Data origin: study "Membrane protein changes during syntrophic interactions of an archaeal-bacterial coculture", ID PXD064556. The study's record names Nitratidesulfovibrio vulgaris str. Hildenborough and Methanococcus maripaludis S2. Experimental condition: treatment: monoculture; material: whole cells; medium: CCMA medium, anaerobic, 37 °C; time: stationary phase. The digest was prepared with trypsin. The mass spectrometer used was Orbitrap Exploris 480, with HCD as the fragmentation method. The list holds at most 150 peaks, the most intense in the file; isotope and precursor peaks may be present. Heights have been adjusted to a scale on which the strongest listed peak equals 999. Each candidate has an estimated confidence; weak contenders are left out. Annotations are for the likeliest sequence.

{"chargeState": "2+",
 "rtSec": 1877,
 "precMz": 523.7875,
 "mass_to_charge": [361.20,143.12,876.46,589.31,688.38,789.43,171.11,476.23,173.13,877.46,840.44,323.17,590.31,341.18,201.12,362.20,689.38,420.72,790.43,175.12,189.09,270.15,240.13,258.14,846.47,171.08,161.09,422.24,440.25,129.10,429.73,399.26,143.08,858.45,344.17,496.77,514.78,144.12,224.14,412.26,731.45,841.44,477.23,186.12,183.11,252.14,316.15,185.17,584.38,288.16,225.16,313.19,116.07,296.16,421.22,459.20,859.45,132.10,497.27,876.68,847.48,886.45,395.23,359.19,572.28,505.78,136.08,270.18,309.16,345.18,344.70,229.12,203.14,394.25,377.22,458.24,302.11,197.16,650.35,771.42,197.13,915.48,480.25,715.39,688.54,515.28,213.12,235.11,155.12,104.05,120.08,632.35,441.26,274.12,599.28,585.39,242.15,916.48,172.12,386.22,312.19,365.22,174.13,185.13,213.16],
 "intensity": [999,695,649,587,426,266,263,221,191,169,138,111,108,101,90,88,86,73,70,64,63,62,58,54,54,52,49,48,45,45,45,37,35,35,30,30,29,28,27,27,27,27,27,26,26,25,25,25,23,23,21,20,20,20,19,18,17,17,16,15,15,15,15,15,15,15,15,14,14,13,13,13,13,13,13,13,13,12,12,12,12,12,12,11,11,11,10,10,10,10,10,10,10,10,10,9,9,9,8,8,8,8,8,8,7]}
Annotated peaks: a2 (143.12), a2 M+1 (144.12), int ST-CO (161.09), int ST-H2O (171.08), b2 (171.11), b2 M+1 (172.12), int LS-CO (173.13), int LS-CO M+1 (174.13), y1 (175.12), int LS-H2O (183.11), int VI-CO (185.17), int ST (189.09), int LS (201.12), int VI (213.16), int ID (229.12), b3-H2O (240.13), b3 (258.14), int STV-H2O (270.15), int DW-CO (274.12), int STV (288.16), int DW (302.11), b4-H2O (341.18), y2-NH3 (344.17), y5++ (344.70), y2-NH3 M+1 (345.18), b4 (359.19), y2 (361.20), y2 M+1 (362.20), y7-H2O++ (429.73), b5-H2O (440.25), b5-H2O M+1 (441.26), y3-NH3 (459.20), y3 (476.23), y3 M+1 (477.23), precursor-H2O++ (514.78), precursor-H2O++ M+1 (515.28), y4-NH3 (572.28), y4 (589.31), y4 M+1 (590.31), y5 (688.38), y5 M+1 (689.38), y6-H2O (771.42), y6 (789.43), y6 M+1 (790.43), y7-H2O (858.45), y7-H2O M+1 (859.45), y7 (876.46), y7 M+1 (877.46)
Top hit: GLSTVIDWR
Estimated probability: 99%
Lower-ranked matches: none found
Mods: none
Theoretical neutral mass: 1045.5556 Da
Precursor error: +4.6 ppm
Intensity explained: 82%
Cleavages seen: 7 of 8
Protein match: Transcription initiation factor IIB (tfb, Q6M176)
Taxon: Methanococcus maripaludis